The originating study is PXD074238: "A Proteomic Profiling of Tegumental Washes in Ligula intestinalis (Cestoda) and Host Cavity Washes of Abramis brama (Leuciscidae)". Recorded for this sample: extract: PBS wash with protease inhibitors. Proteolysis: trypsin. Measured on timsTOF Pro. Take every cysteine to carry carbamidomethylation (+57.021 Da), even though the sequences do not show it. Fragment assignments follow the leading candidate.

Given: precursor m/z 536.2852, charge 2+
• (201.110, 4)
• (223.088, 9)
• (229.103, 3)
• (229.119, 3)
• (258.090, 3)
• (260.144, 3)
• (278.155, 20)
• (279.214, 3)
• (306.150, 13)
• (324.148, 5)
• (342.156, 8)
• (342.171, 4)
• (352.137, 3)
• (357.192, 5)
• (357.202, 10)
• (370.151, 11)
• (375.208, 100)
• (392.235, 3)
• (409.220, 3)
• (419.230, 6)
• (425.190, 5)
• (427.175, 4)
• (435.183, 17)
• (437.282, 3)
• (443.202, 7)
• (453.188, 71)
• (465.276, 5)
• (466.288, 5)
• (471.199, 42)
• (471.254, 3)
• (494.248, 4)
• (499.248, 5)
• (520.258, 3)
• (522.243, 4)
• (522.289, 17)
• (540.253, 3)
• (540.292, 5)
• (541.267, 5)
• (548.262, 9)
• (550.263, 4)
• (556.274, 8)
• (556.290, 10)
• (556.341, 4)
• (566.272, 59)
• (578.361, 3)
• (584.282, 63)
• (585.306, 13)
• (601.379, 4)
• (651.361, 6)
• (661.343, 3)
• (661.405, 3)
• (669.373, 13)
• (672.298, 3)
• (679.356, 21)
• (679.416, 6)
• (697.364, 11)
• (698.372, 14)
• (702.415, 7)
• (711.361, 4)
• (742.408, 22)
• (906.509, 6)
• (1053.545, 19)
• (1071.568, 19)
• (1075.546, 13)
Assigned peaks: 278.155 (y2 +MK) | 375.208 (y3 +P) | 601.379 (y5 +LI) | 702.415 (y6 +T) | 906.509 (y8 +GF) | 370.151 (b3 +(fo)-HGF) | 471.199 (b4 +T) | 584.282 (b5 +L) | 697.364 (b6 +I) | 260.144 (y2-H2O) | 352.137 (b3-H2O) | 453.188 (b4-H2O) | 566.272 (b5-H2O) | 679.356 (b6-H2O) | 342.156 (a3) | 443.202 (a4) | 556.290 (a5) | 669.373 (a6) | 1071.568 (precursor) | 229.103 (int PM) | 419.230 (int GFTL)
Likeliest peptide: (fo)-HGFTLIPMK
Reliability: highly likely
Modifications: formylation on the N-terminus
Elemental formula: C50H78N12O12S
Monoisotopic mass: 1070.5583 Da
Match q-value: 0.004
Neutral mass: 1070.556 Da